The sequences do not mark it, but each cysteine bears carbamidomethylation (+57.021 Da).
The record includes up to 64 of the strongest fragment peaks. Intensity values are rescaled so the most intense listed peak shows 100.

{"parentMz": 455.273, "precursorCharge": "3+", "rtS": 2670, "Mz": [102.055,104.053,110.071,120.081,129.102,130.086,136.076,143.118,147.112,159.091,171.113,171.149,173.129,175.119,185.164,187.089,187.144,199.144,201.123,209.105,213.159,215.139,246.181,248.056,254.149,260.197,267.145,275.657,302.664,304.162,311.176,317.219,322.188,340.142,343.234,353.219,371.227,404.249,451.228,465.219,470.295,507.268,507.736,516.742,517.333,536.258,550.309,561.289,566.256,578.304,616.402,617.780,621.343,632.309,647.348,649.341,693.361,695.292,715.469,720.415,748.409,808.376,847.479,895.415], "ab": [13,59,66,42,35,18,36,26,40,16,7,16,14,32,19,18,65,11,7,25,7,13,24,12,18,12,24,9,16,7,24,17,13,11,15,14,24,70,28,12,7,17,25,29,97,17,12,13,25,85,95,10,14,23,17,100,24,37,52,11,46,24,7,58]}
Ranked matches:
#1 LAHANAAVVLSAVK [very high, 99%]
Modifications: none; Elemental formula: C61H106N18O17; Calculated mass: 1362.7983 Da; Explained intensity: 56%; Bonds covered: 10 of 13; Residues whose order the peaks leave open: L1-H3, A4-N5
Ion assignments:
147.112,y1
246.181,y2
317.219,y3
404.249,y4
517.333,y5
616.402,y6
715.469,y7
322.188,b3
507.268,b5
578.304,b6
649.341,b7
748.409,b8
847.479,b9
129.102,y1-H2O
130.086,y1-NH3
632.309,b7-NH3
550.309,a6
621.343,a7
720.415,a8
143.118,int AV-CO
171.113,int AV
171.149,int VV-CO
173.129,int LS-CO
185.164,int VL-CO
199.144,int VV
201.123,int LS
209.105,int AH
213.159,int VL
371.227,int VLSA
110.071,imm. H

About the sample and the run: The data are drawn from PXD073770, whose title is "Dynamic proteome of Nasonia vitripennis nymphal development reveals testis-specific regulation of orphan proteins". The sample was obtained from Nasonia vitripennis. Protein cleavage by trypsin. What were the spectra measured on? Q Exactive HF.